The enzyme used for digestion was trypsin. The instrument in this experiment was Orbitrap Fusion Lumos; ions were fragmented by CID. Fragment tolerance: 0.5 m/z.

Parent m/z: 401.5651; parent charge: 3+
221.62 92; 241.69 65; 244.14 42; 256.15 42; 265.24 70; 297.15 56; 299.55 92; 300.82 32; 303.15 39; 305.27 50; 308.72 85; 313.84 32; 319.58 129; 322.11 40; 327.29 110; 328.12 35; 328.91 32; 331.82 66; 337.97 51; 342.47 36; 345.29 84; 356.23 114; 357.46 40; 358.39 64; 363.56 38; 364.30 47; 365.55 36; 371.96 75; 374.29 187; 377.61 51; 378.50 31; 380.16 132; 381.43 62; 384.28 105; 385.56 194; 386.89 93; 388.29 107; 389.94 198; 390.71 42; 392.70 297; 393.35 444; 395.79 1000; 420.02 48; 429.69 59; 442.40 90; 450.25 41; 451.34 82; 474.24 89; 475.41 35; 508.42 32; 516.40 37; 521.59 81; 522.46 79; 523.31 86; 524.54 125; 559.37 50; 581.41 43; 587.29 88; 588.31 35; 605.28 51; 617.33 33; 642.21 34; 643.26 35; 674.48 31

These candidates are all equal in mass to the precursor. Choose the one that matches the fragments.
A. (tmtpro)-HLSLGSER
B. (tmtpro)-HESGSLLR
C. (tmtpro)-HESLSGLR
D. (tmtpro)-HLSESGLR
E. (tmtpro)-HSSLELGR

E
Matches (b and y ions) = 8 for A, 4 for B, 5 for C, 7 for D and 12 for E.

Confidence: 85%
Peak assignments: 221.62 -> b1++; 308.72 -> b3++; 327.29 -> y3-H2O; 345.29 -> y3; 356.23 -> b4-H2O++; 395.79 -> precursor-H2O+++; 442.40 -> b1; 474.24 -> y4; 475.41 -> y4 isotope; 587.29 -> y5; 674.48 -> y6